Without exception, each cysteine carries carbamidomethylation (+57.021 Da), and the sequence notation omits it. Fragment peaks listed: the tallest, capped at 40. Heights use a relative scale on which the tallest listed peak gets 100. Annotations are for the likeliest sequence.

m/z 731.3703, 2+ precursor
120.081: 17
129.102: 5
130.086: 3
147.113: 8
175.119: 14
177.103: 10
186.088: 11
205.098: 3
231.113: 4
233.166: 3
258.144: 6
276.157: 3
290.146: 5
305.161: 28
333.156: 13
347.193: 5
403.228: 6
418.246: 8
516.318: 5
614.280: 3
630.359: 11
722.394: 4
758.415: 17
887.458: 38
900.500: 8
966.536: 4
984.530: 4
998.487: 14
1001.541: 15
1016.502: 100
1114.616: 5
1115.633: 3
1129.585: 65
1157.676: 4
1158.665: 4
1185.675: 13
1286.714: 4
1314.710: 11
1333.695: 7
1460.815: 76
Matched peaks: 175.119 (y(1)), 290.146 (y(2)), 403.228 (y(3)), 516.318 (y(4)), 630.359 (y(5)), 758.415 (y(6)), 887.458 (y(7)), 1016.502 (y(8)), 1129.585 (y(9)), 186.088 (b(3)), 333.156 (b(4)), 998.487 (y(8)-H2O), 305.161 (a(4)), 177.103 (int(GF-CO)), 205.098 (int(GF)), 120.081 (imm F)
Peptide candidates:
#1 GAGFIEEQNLIDR [secure, 99%]
Chemical formula: C63H100N18O22 | Precursor error: +0.1 ppm | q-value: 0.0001 | Protein's organism: Trichoplusia ni | Residues whose order the peaks leave open: G1-G3

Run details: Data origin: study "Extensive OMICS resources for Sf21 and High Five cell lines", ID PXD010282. The study covers Spodoptera frugiperda and Trichoplusia ni. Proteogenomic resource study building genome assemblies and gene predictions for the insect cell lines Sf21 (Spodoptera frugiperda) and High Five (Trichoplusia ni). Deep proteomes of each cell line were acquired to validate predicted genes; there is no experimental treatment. Sample details: strain: High Five; material: cells; extract: tryptic peptides, high pH reversed-phase prefractionated; method: MaxQuant Andromeda peak list, HCD FTMS. Cleavage enzyme: trypsin. These are deconvoluted peaks, so an ion of higher charge, the precursor included, can appear at its 1+ m/z.